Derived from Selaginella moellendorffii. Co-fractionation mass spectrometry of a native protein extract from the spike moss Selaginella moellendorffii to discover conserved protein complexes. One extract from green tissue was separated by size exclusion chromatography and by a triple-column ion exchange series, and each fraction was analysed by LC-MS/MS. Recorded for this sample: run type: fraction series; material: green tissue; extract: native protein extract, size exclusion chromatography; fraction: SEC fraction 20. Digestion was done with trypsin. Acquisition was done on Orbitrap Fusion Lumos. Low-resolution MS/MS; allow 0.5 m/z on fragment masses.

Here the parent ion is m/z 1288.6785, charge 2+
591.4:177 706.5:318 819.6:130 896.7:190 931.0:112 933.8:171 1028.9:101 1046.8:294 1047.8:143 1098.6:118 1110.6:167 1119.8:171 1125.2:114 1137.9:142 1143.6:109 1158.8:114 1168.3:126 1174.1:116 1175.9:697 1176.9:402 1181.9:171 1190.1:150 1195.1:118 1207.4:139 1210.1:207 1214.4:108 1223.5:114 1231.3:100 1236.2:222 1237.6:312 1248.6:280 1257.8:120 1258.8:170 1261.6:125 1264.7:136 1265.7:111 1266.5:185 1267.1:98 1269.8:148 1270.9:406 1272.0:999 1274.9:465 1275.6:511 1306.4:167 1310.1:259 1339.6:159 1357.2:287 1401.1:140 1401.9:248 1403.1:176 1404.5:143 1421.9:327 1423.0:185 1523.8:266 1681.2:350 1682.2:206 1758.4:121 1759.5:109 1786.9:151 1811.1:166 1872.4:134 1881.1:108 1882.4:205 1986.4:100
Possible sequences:
1) TLLLAALAEGTTFVENLLDSDDVR (90%)
Calculated mass: 2575.3381 Da
Share of listed intensity explained: 39%
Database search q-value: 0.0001
Measured neutral mass: 2575.342 Da
Residues whose order the peaks leave open: T1-L2, L4-L7, A8-E9, G10-T12, N16-L17, S20-R24
Peak labels: 591.4 y5; 706.5 y6; 819.6 y7; 1046.8 y9; 1175.9 y10; 1274.9 y11; 1421.9 y12; 1681.2 y15; 1881.1 y17; 1125.2 y21^2; 1181.9 y22^2; 896.7 b9; 1401.9 b14; 1986.4 b19; 1158.8 y10-NH3; 1257.8 y11-NH3; 1137.9 b12-H2O; 1047.8 y9 isotope; 1176.9 y10 isotope; 1403.1 b14 isotope; 1423.0 y12 isotope; 1682.2 y15 isotope